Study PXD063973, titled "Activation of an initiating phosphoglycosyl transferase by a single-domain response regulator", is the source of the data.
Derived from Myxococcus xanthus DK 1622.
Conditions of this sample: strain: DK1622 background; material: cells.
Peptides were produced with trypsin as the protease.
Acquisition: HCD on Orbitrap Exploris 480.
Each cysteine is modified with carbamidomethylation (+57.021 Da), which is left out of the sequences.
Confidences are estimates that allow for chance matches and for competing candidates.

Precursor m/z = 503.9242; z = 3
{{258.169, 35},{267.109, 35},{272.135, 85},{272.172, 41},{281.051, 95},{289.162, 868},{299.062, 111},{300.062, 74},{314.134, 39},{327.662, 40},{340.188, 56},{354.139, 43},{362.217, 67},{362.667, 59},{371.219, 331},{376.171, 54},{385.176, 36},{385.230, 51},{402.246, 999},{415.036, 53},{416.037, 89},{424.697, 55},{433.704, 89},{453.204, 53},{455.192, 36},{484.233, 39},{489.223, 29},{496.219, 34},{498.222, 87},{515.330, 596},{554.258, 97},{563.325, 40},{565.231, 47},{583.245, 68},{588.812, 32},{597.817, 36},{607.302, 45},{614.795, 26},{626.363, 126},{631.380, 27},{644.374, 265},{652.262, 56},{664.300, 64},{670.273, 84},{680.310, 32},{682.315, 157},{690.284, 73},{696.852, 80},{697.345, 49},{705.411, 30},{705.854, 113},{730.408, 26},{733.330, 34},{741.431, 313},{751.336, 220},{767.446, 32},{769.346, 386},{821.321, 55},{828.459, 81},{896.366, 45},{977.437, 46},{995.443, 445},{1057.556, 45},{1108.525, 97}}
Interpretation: VSEHTQSPEILGGR [almost certain, 99%]
Organism: Myxococcus xanthus
Order taken from the database: S2-E3, G12-R14
Identified fragments:
- 258.17: y5(2+)
- 267.11: internal EH
- 272.14: y3-NH3
- 289.16: y3
- 314.13: internal SPE
- 340.19: internal PEI
- 354.14: internal SEH
- 362.22: y7-H2O(2+)
- 371.22: y7(2+)
- 376.17: b7-H2O(2+)
- 385.18: b7(2+)
- 402.25: y4
- 424.70: b8-H2O(2+)
- 433.70: b8(2+)
- 453.20: b4
- 455.19: internal SEHT
- 489.22: b9-H2O(2+)
- 498.22: b9(2+)
- 515.33: y5
- 554.26: b5
- 588.81: y11-H2O(2+)
- 597.82: y11(2+)
- 626.36: y6-H2O
- 644.37: y6
- 664.30: b6-H2O
- 682.32: b6
- 696.85: y13-H2O(2+)
- 697.35: y13-NH3(2+)
- 705.85: y13(2+)
- 741.43: y7
- 751.34: b7-H2O
- 769.35: b7
- 828.46: y8
- 977.44: b9-H2O
- 995.44: b9
- 1057.56: y10
- 1108.53: b10